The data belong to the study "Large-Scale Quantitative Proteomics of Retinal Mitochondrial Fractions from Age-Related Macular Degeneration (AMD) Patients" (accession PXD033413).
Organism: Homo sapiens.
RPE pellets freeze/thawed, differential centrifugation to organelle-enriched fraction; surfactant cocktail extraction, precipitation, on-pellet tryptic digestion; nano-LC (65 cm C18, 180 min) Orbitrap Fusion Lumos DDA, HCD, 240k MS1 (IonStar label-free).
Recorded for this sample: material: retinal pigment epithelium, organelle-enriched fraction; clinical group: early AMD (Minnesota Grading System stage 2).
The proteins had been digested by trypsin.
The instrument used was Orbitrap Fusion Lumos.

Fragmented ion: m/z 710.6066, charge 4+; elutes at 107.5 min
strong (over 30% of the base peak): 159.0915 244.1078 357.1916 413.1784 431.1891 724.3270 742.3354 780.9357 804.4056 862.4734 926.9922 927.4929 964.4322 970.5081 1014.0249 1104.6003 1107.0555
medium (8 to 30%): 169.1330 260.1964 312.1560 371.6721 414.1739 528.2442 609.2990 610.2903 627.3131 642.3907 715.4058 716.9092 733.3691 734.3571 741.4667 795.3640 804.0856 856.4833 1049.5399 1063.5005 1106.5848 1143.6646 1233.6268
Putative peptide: QTSGGPVDASSEYQQELERELFKLK
Conf.: confident, 99%
Formula: C123H195N33O44; Mass error: -2.2 ppm; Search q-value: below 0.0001; Protein: ATP synthase peripheral stalk subunit F6, mitochondrial (ATP5PF, P18859); Protein positions: 55-79; Order not shown by the fragments: Q1-G4, Q15-K23, L24-K25
Peak identities:
260.1964: y2
312.1560: int(PVD)
413.1784: b5-H2O
431.1891: b5
528.2442: b6
609.2990: b7-H2O
627.3131: b7
716.9092: y11^2
724.3270: b8-H2O
742.3354: b8
780.9357: y12^2
795.3640: b9-H2O
862.4734: y13^2
926.9922: y14^2
927.4929: y14^2 isotope
970.5081: y15^2
1014.0249: y16^2
1049.5399: y17^2
1107.0555: y18^2
1233.6268: y21^2